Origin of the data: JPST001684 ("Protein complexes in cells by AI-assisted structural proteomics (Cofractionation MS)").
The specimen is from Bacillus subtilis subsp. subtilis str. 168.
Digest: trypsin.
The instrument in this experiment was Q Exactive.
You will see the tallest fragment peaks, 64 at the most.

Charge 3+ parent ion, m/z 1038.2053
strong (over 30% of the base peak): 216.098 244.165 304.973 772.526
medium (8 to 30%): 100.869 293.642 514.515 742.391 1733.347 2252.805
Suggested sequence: SQLEQLPGVMGTNISGEQFQIIIGNDVPK
Assignment confidence: tentative, 60%
Runners-up: none
Labelled peaks: 216.10 b2 | 244.17 y2 | 742.39 y13-NH3²⁺